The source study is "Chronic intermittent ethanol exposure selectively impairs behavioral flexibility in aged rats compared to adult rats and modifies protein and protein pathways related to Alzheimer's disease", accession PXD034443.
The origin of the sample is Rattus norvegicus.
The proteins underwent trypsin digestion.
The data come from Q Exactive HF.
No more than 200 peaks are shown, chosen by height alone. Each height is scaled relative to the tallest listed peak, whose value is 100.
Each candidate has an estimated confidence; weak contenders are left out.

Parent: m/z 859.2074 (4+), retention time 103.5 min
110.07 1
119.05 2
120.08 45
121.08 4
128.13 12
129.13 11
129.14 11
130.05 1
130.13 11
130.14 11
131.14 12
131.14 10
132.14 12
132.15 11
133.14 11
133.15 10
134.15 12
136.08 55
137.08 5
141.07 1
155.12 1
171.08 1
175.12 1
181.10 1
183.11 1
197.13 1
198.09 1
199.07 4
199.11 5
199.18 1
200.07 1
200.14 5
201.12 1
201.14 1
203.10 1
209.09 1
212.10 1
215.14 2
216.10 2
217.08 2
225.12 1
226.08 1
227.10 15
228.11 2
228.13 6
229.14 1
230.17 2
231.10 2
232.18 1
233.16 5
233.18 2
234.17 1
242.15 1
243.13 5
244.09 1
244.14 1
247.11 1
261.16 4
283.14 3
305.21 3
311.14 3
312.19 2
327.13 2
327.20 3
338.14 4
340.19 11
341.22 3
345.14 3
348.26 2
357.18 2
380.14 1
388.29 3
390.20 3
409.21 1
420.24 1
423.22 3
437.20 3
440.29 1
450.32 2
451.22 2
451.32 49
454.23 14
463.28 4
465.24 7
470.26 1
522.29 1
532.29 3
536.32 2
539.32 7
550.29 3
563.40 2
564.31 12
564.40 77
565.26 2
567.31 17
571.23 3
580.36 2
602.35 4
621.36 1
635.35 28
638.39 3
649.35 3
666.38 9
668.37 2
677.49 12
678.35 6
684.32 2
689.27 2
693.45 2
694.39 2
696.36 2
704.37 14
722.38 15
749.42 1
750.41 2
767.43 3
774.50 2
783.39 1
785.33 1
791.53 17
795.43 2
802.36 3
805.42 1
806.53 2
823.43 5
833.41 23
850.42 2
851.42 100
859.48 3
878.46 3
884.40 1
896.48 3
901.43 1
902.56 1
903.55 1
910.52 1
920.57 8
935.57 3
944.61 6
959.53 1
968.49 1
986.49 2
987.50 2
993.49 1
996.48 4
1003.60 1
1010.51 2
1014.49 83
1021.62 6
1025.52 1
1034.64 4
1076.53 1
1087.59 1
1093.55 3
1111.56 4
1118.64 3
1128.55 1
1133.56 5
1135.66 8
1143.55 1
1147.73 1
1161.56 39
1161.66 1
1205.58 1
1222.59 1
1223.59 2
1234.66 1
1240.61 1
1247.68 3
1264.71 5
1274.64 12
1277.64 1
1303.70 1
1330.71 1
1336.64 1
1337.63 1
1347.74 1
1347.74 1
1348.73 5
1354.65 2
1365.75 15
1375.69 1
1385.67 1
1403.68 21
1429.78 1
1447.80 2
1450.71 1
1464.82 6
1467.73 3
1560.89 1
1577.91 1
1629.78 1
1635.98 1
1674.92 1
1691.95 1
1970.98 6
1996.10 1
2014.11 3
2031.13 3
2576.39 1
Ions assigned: 120.08 imm(F), 121.08 imm(F) iso1, 128.13 reporter ion, 129.13 reporter ion, 129.14 reporter ion, 130.13 reporter ion, 130.14 reporter ion, 131.14 reporter ion, 131.14 reporter ion, 132.14 reporter ion, 132.15 reporter ion, 133.14 reporter ion, 133.15 reporter ion, 134.15 reporter ion, 136.08 imm(Y), 137.08 imm(Y) iso1, 183.11 int VT-H2O, 198.09 int NT-H2O, 199.07 int SE-H2O, 199.11 int EP-CO, 200.07 int SE-H2O iso1, 200.14 int IN-CO, 201.12 int VT, 201.14 int IN-CO iso1, 203.10 int TE-CO, 209.09 int EP-H2O, 215.14 int LE-CO, 216.10 int NT, 217.08 int SE, 225.12 int LE-H2O, 226.08 int EN-H2O, 227.10 int EP, 228.11 int EP iso1, 228.13 int IN, 229.14 int IN iso1, 231.10 int TE, 233.16 int FL-CO, 234.17 int FL-CO iso1, 243.13 int LE, 244.09 int EN, 244.14 int LE iso1, 261.16 int FL, 283.14 int YF-CO, 305.21 cleaved tag, 311.14 int YF, 327.13 int TEN-H2O, 327.20 int NLV, 340.19 int LEP, 341.22 int INL, 345.14 int TEN, 357.18 int EIN, 380.14 int SEY, 390.20 int FLE, 440.29 int INLV, 451.32 y1, 454.23 int PEIN, 465.24 b1, 470.26 int EINL, 536.32 a2, 564.31 b2, 564.40 y2, 567.31 int PEINL, 635.35 b3, 666.38 int PEINLV, 677.49 y3, 694.39 a4, 704.37 b4-H2O, 722.38 b4, 774.50 y4-NH3, 791.53 y4, 823.43 a5, 833.41 b5-H2O, 851.42 b5, 902.56 y5-H2O, 903.55 y5-NH3, 920.57 y5, 986.49 a6, 996.48 b6-H2O, 1003.60 y6-H2O, 1014.49 b6, 1021.62 y6, 1118.64 y7-NH3, 1133.56 a7, 1135.66 y7, 1143.55 b7-H2O, 1161.56 b7, 1247.68 y8-NH3, 1264.71 y8, 1274.64 b8, 1347.74 y9-H2O, 1348.73 y9-NH3, 1365.75 y9, 1375.69 a9, 1385.67 b9-H2O, 1403.68 b9, 1447.80 y10-NH3, 1464.82 y10, 1560.89 y11-NH3, 1577.91 y11, 1629.78 b11, 1674.92 y12-NH3, 1691.95 y12, 2014.11 y15-NH3, 2031.13 y15
Suggested sequence: (+304.21)-C(+57.02)VASEYFLEPEINLVTENTENILK(+304.21)
Estimated probability: 99%
Mods: a TMTpro tag on the N-terminus, carbamidomethylation on C1 and a TMTpro tag on K24
Molecular formula: C141[13C]14H247N31[15N]4O49S
Theoretical neutral mass: 3432.7984 Da
Mass error: +0.6 ppm
Bonds covered: 22 of 23
From protein: Voltage-dependent calcium channel gamma-7 subunit (Cacng7, P62957)
Residues: 72-95
Organism: Rattus norvegicus